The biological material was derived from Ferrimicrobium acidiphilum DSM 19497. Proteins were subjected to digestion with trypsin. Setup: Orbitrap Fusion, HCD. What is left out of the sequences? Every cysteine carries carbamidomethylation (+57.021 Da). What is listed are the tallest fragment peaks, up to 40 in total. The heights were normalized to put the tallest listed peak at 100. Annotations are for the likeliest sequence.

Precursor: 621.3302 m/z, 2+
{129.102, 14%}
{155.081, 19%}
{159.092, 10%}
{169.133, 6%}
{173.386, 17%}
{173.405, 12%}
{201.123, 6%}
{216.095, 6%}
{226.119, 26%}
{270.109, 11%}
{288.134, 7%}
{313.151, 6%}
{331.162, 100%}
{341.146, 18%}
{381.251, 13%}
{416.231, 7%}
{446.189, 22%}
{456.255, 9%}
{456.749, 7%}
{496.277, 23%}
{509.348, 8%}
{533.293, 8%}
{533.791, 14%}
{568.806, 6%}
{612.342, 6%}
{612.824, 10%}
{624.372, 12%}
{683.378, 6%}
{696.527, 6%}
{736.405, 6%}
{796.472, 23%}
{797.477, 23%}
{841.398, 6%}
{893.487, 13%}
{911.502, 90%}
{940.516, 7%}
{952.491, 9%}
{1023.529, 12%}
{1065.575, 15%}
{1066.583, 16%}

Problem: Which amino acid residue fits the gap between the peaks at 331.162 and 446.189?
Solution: The step is 115.027; aspartate (D) has residue mass 115.027 and matches it.

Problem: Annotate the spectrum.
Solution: 331.162 (y4); 446.189 (y5 +D); 288.134 (b2 +WT); 416.231 (b3 +K); 612.342 (b5 +PV); 683.378 (b6 +A); 796.472 (b7 +I); 911.502 (b8 +D); 456.255 (b8 2+); 1065.575 (b10 +PG); 533.293 (b10 2+); 568.806 (b11 2+ +A); 216.095 (y3-H2O); 313.151 (y4-H2O); 893.487 (b8-H2O); 612.824 (prec-NH3 2+); 155.081 (int PG); 226.119 (int PGA); 270.109 (int DPG); 341.146 (int DPGA); 381.251 (int PVAI); 496.277 (int PVAID); 159.092 (imm W); 797.477 (b7 13C); 1066.583 (b10 13C)

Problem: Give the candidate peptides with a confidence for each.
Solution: WTKPVAIDPGAS
Confidence in the match: 0.99
Other contenders: n/a

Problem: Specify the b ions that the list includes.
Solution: b2, b3, b5, b6, b7, b8, b10 and b11.

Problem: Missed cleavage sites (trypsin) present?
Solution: Count: 0.